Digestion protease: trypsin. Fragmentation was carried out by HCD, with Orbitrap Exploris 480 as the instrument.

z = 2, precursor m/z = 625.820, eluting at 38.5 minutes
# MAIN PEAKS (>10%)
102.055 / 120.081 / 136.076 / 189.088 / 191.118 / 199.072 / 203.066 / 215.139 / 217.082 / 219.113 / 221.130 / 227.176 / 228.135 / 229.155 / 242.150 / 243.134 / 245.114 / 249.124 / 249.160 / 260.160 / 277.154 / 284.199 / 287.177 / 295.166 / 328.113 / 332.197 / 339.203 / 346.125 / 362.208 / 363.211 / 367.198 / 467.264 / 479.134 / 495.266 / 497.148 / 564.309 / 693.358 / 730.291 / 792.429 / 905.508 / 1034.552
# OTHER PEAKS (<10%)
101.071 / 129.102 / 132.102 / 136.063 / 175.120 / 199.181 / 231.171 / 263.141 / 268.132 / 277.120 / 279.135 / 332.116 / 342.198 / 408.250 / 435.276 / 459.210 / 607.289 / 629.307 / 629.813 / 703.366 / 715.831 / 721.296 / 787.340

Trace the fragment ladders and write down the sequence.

With m/z 625.820 and charge 2+, the precursor has a neutral mass of 1249.625 Da.

y-ion ladder, read starting at the C-terminus, from H2O plus a proton (19.018):
y1 175.120: +156.102 = R
y3 435.276: +260.156 = a gap that could be F + L/I
y4 564.309: +129.033 = E
y5 693.358: +129.049 = E
y6 792.429: +99.071 = V
y7 905.508: +113.079 = L/I
y8 1034.552: +129.044 = E
Delta mass, final y ion to intact peptide (MH+): 216.08 = a gap that could be C + L/I, or D + T, or E + S

The b ladder begins at 1.007 (a proton) and is read from the N-terminus:
b2 217.082: +216.075 = a gap that could be C + L/I, or D + T, or E + S
b3 346.125: +129.043 = E
b4 459.210: +113.085 = L/I

Partial sequence: (216.075 Da)ELVEE(260.156 Da)R. L = Leu or Ile.

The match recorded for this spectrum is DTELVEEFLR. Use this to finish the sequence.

DT accounts for the 216.075 gap (calc. 216.075).
FL accounts for the 260.156 gap (calc. 260.152).
Whole peptide: calculated 1249.619 Da, measured 1249.625.

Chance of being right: 99%
Interpreted peaks:
792.429 → y6
693.358 → y5
905.508 → y7
328.113 → b3-H2O
346.125 → b3
1034.552 → y8
199.072 → b2-H2O
120.081 → immonium F
564.309 → y4
102.055 → immonium E
189.088 → a2
217.082 → b2
175.120 → y1
459.210 → b4
435.276 → y3